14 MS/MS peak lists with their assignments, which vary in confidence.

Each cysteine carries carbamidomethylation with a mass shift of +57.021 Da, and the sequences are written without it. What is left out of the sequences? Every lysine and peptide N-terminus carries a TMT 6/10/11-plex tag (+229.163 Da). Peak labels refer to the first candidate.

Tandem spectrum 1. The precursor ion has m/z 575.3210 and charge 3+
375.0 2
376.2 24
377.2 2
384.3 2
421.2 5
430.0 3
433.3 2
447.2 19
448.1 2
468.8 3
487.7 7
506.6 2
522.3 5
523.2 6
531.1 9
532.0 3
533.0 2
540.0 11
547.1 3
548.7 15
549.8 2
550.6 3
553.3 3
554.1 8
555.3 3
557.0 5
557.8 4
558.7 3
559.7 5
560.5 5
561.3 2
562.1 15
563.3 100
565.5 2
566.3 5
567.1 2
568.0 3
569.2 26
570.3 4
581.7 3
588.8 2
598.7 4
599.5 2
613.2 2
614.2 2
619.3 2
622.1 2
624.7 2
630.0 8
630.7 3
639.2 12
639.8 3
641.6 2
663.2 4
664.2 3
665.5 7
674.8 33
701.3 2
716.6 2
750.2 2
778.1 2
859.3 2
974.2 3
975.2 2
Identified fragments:
- y1, 376.2
- y2, 447.2
- y3, 562.1
- y4, 663.2
- y7(2+), 468.8
- b4, 614.2
- b7, 859.3
- b9(2+), 531.1
- b11(2+), 639.2
- b12(2+), 674.8
- parent-H2O(3+), 569.2
- y1 13C, 377.2
- y2 13C, 448.1
Candidate: ALSLSSADSTDAK - 99%
Modifications: only the fixed ones | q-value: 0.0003 | Protein match: Protein PRRC2B (Prrc2b, Q7TPM1)

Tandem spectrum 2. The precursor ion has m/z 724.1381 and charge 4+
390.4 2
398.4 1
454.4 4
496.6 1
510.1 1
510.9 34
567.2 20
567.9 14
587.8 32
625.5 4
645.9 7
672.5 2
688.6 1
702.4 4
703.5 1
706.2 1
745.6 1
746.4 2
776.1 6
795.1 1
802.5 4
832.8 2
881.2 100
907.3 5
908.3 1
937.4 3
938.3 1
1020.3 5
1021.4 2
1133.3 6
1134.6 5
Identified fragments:
- y11(2+), 645.9
- y12(2+), 702.4
- y13(2+), 776.1
- y14(2+), 832.8
- y15(2+), 881.2
- y15(3+), 587.8
- y16(2+), 937.4
- b5, 907.3
- b6, 1020.3
- b6(2+), 510.9
- b7, 1133.3
- b7(2+), 567.2
- b11(2+), 802.5
- b5 13C, 908.3
- b6 13C, 1021.4
Candidate: FELCQLLPLFLPPTTVPPECHR - 90%
Modifications: only the fixed ones | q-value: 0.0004 | Protein match: Neurochondrin (Ncdn, Q9Z0E0)

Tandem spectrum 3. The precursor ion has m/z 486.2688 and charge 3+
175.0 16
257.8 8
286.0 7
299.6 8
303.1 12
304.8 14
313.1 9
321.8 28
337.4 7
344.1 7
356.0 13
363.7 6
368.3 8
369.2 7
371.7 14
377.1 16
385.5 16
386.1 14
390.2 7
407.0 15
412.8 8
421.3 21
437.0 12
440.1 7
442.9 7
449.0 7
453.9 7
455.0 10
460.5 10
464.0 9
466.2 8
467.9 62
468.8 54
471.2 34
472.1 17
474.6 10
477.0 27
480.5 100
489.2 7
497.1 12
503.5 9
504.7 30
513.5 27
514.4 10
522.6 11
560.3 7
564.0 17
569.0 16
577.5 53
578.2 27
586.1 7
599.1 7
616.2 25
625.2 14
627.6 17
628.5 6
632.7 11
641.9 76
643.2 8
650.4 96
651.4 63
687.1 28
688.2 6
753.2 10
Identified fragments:
- y1, 175.0
- y2, 303.1
- y5, 616.2
- y6, 687.1
- y6(2+), 344.1
- b1, 386.1
- b3(2+), 321.8
- b5(2+), 421.3
- b8(2+), 577.5
- b9(2+), 641.9
- y2-NH3, 286.0
- b3-NH3, 625.2
- b7-H2O(2+), 504.7
- parent-H2O(3+), 480.5
- y6 13C, 688.2
Candidate: RQQQAQGQQR - 99%
Modifications: only the fixed ones | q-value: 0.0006 | Protein match: Coiled-coil domain-containing protein 137 (Ccdc137, Q8R0K4)

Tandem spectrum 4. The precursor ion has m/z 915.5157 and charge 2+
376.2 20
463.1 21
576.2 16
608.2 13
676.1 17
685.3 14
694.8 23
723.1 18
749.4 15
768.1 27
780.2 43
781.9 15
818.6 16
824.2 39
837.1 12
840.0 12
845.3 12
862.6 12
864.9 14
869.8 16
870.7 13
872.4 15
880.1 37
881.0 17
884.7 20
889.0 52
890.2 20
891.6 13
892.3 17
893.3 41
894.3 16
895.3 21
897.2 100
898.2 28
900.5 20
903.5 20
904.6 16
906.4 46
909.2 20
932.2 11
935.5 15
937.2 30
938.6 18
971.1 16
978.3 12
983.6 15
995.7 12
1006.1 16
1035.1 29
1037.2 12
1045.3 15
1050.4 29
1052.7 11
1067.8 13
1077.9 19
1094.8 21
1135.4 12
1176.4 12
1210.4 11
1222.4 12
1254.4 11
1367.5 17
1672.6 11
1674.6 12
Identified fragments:
- y1, 376.2
- y2, 463.1
- y3, 576.2
- y5, 780.2
- y6, 893.3
- y8, 1135.4
- y9, 1222.4
- b3, 608.2
- b5, 824.2
- b6, 937.2
- b7, 1050.4
- b9, 1254.4
- b10, 1367.5
- parent-H2O(2+), 906.4
- y6 13C, 894.3
Candidate: CFASEIIGFLSK - 99%
Modifications: only the fixed ones | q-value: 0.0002 | Protein match: Glomulin (Glmn, Q8BZM1)

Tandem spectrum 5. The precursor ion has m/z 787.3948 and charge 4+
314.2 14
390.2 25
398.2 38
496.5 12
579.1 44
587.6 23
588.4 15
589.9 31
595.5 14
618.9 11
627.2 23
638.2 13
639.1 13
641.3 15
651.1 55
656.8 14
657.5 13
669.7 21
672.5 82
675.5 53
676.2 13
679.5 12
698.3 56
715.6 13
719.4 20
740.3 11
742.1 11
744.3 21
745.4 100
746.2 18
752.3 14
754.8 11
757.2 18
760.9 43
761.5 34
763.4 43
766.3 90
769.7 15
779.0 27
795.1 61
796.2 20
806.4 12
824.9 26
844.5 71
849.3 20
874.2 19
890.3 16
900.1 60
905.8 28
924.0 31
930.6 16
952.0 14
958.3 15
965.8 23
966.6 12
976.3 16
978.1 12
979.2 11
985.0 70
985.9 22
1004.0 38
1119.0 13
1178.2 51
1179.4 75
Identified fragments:
- y7, 627.2
- y7(2+), 314.2
- y8, 698.3
- y9, 795.1
- y9(2+), 398.2
- y15(2+), 672.5
- y16(2+), 715.6
- y17(2+), 744.3
- y22(2+), 985.0
- y25(2+), 1179.4
- b3, 579.1
- b4, 676.2
- b8, 1178.2
- y9 13C, 796.2
Candidate: EGYPLPYEPPATDGSPGPTPVPAPGPGSGR - 90%
Modifications: only the fixed ones | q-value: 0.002 | Protein match: Disks large-associated protein 3 (Dlgap3, Q6PFD5)

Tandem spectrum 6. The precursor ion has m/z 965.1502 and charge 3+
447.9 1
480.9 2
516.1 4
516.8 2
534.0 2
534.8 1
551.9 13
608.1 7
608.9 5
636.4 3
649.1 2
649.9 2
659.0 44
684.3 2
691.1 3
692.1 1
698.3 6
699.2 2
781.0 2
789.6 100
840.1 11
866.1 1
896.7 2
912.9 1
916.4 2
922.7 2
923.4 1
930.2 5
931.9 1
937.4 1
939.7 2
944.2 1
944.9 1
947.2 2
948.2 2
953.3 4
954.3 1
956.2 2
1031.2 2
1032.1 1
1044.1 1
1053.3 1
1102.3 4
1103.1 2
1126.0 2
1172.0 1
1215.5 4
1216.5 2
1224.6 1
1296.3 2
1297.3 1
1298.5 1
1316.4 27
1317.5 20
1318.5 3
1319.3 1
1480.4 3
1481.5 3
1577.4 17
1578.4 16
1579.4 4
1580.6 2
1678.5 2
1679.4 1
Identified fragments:
- y13, 1296.3
- y15, 1480.4
- y16, 1577.4
- y16(2+), 789.6
- y17(2+), 840.1
- y18(2+), 896.7
- b5, 691.1
- b10, 1102.3
- b10(2+), 551.9
- b11, 1215.5
- b11(2+), 608.1
- b12, 1316.4
- b12(2+), 659.0
- y10-NH3, 948.2
- b5 13C, 692.1
- b10 13C, 1103.1
- b11 13C, 1216.5
- y13 13C, 1297.3
- b12 13C, 1317.5
- y15 13C, 1481.5
- y16 13C, 1578.4
Candidate: TTSTAPDGAALTPPSPSFTTTGASSANR - 90%
Modifications: only the fixed ones | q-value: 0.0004 | Protein match: Nuclear factor 1 X-type (Nfix, P70257)

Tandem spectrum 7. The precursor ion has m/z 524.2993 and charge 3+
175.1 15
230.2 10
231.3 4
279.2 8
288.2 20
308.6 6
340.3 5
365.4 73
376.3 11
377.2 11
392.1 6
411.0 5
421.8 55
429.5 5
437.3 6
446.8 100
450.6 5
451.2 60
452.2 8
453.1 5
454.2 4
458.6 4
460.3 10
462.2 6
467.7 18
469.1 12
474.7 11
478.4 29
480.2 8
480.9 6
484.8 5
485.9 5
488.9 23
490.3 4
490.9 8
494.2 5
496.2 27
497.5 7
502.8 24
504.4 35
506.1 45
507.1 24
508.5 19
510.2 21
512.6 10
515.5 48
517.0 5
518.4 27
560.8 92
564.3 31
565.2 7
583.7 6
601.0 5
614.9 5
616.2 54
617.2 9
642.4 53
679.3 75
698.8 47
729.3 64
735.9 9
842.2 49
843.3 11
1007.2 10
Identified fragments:
- y1, 175.1
- y2, 288.2
- y3, 451.2
- y4, 564.3
- y5, 679.3
- y5(2+), 340.3
- y6, 842.2
- y6(2+), 421.8
- y7(2+), 478.4
- b4, 616.2
- b5, 729.3
- b5(2+), 365.4
- b6(2+), 446.8
- b7(2+), 504.4
- b8(2+), 560.8
- b9(2+), 642.4
- b10(2+), 698.8
- b3 or y7-H2O(2+), 469.1
- parent-H2O(3+), 518.4
- y3 13C, 452.2
- y4 13C, 565.2
- b4 13C, 617.2
- y6 13C, 843.3
Candidate: APAFLYDIYLR - 99%
Modifications: only the fixed ones | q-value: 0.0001 | Protein match: Fatty acyl-CoA reductase 1 (Far1, Q922J9)

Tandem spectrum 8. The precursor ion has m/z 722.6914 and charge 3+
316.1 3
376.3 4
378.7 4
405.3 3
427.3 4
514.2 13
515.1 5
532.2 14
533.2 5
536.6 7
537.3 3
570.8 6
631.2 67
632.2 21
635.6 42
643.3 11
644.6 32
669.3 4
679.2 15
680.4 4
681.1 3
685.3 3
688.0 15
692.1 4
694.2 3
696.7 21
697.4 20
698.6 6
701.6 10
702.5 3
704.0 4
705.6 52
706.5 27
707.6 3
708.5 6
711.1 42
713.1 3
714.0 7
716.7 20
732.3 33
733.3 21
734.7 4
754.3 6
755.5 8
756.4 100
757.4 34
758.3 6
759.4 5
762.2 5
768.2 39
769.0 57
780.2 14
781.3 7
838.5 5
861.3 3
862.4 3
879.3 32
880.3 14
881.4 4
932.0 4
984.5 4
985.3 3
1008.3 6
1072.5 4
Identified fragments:
- y3, 405.3
- y5, 631.2
- y6, 732.3
- y7, 879.3
- y8, 1008.3
- y12(2+), 705.6
- y13(2+), 762.2
- b4, 643.3
- b5, 756.4
- b7, 984.5
- b10(2+), 644.6
- b12(2+), 768.2
- b15(2+), 932.0
- y12-H2O(2+), 696.7
- parent-H2O(3+), 716.7
- y5 13C, 632.2
- b5 13C, 757.4
- y7 13C, 880.3
Candidate: NGEIIPMSSEFTPETER - 99%
Modifications: only the fixed ones | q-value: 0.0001 | Protein match: Protein phosphatase 1H (Ppm1h, Q3UYC0)

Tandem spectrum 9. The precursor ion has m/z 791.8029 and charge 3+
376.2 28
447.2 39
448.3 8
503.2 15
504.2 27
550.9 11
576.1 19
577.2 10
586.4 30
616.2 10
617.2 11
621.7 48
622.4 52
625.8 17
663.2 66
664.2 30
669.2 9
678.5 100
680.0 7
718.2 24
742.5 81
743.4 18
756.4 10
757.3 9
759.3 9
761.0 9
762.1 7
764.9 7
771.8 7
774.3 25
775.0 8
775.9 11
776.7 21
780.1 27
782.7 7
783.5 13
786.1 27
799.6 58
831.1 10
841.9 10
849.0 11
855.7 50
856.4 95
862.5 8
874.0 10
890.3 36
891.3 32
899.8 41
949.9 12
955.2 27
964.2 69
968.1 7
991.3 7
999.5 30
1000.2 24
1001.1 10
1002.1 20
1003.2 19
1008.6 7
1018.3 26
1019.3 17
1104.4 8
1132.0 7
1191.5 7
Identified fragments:
- y1, 376.2
- y2, 447.2
- y3, 576.1
- y4, 663.2
- y6, 890.3
- y7, 1018.3
- b6(2+), 550.9
- b7(2+), 586.4
- b8(2+), 621.7
- b9(2+), 678.5
- b10(2+), 742.5
- b11(2+), 799.6
- b12(2+), 856.4
- b13(2+), 899.8
- b14(2+), 964.2
- b15(2+), 999.5
- a3 or y5-NH3, 759.3
- y2 13C, 448.3
- y4 13C, 664.2
- y7 13C, 1019.3
Candidate: KAEALEAAIQNLSEAK - 99%
Modifications: only the fixed ones | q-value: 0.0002 | Protein match: Anaphase-promoting complex subunit 5 (Anapc5, Q8BTZ4)

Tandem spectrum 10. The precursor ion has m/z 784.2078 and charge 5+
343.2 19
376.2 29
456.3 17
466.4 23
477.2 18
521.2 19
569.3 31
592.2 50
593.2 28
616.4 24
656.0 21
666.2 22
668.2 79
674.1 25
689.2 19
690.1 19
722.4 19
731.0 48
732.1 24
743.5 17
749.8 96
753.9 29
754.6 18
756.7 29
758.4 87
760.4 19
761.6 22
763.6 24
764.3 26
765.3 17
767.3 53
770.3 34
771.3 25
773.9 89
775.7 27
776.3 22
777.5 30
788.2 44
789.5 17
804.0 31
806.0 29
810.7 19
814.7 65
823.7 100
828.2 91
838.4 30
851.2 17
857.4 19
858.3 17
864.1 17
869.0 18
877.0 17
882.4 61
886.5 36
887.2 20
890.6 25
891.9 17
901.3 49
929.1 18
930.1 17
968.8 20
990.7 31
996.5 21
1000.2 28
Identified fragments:
- y1, 376.2
- y2, 477.2
- y3, 592.2
- y5, 764.3
- b2, 521.2
Candidate: QYPANQGQDVEYLVTGTHPYPAGPGVALTADTK - 90%
Modifications: only the fixed ones | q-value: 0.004 | Protein match: Pleiotropic regulator 1 (Plrg1, Q922V4)

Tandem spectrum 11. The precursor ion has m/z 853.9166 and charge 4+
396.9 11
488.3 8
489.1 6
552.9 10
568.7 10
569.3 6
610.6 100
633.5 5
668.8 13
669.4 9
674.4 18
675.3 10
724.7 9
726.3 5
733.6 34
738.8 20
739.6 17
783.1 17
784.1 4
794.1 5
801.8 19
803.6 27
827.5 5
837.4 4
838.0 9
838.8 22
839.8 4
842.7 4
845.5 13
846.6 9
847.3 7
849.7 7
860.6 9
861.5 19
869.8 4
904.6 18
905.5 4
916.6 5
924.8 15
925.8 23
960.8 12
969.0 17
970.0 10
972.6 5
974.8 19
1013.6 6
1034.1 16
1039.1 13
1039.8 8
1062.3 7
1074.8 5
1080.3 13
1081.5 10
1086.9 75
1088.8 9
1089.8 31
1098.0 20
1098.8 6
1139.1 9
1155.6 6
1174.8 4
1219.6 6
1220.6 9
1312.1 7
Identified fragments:
- y4(2+), 396.9
- y9(2+), 633.5
- y10(2+), 668.8
- y11(2+), 733.6
- y12(2+), 783.1
- y13(2+), 847.3
- y14(2+), 904.6
- y15(2+), 969.0
- y17(2+), 1098.0
- b4(2+), 488.3
- b5(2+), 552.9
- b6(2+), 610.6
- b7(2+), 674.4
- b9(2+), 803.6
- b11(2+), 924.8
- b12(2+), 974.8
- b13(2+), 1039.1
- b14(2+), 1074.8
- b15(2+), 1139.1
- b16(2+), 1174.8
- y13-H2O(2+), 838.0
Candidate: KMQEEDQEEDQVEAEASADEMRK - 99%
Modifications: only the fixed ones | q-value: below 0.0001 | Protein match: Calcium/calmodulin-dependent protein kinase type IV (Camk4, P08414)

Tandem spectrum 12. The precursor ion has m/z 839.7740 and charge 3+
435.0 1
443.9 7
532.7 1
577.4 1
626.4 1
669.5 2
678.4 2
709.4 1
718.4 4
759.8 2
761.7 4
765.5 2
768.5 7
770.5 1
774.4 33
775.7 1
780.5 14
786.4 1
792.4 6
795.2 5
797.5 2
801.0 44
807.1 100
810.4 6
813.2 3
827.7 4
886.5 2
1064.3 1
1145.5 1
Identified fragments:
- y6(2+), 443.9
- y11(2+), 718.4
- y13(2+), 810.4
- y11-H3PO4(2+), 669.5
- parent-H3PO4(3+), 807.1
Candidate: SGKS[Phospho]PSPSPTS[Phospho]PGSLRK - 55%; alternatively S[Phospho]GKSPSPSPTS[Phospho]PGSLRK - 10%; alternatively SGKS[Phospho]PS[Phospho]PSPTSPGSLRK - 10%; alternatively SGKSPS[Phospho]PSPTS[Phospho]PGSLRK - 5%
The fragments leave the site open.

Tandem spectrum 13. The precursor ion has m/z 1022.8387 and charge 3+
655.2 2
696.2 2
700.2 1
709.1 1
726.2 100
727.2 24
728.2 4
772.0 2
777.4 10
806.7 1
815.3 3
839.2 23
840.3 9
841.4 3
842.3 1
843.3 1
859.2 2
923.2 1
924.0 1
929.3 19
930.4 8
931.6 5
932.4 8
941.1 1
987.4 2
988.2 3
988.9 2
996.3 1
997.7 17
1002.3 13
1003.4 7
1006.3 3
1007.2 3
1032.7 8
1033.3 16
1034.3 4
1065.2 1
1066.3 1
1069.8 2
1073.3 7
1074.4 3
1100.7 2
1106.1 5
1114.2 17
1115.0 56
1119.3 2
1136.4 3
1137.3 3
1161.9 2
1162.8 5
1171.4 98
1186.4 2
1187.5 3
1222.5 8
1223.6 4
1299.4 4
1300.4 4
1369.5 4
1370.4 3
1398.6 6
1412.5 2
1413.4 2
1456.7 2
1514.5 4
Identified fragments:
- y6, 726.2
- y7, 839.2
- y8, 1002.3
- y9, 1073.3
- y10, 1186.4
- b6, 815.3
- b7, 929.3
- b10, 1222.5
- b17(2+), 997.7
- b18(2+), 1033.3
- b19(2+), 1115.0
- b20(2+), 1171.4
- y6 13C, 727.2
- y7 13C, 840.3
- b7 13C, 930.4
- y8 13C, 1003.4
- y9 13C, 1074.4
- b10 13C, 1223.6
Candidate: VADANDNPPVFSSSSYLAYIPENNPR - 90%
Modifications: only the fixed ones | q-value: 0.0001 | Protein match: Protocadherin gamma A11 (Pcdhga11, Q91XY8)

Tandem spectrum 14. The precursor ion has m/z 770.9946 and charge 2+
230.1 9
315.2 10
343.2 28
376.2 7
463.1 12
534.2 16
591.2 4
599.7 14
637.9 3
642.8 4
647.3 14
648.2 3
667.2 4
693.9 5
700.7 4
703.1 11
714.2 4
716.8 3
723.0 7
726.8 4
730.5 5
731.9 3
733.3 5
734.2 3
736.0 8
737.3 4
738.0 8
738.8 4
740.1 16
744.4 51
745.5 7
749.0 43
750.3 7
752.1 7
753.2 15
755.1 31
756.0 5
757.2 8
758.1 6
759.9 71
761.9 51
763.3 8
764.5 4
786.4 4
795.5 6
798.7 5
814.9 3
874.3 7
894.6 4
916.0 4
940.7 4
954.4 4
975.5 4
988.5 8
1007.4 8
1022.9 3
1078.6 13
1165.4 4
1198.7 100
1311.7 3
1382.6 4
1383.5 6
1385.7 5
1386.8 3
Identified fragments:
- y1, 376.2
- y2, 463.1
- y3, 534.2
- y4, 647.3
- y7, 988.5
- y9, 1198.7
- y9(2+), 599.7
- b1, 343.2
- b4, 667.2
- b6, 894.6
- b7, 1007.4
- b8, 1078.6
- b5-H2O, 763.3
- a1, 315.2
- parent-H2O(2+), 761.9
- y4 13C, 648.2
Candidate: LPLNNLLASK - 99%
Modifications: only the fixed ones | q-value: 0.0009

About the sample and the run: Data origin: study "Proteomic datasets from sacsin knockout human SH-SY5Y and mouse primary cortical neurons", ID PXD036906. Source organism: Mus musculus. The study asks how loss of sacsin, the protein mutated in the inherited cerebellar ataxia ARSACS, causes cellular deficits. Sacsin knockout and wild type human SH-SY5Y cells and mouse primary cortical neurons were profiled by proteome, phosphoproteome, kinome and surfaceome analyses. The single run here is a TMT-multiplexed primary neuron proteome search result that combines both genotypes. Digestion of the proteins employed trypsin. Fragmentation mode: CID. Fragments were measured at unit resolution, so match them within 0.5 m/z.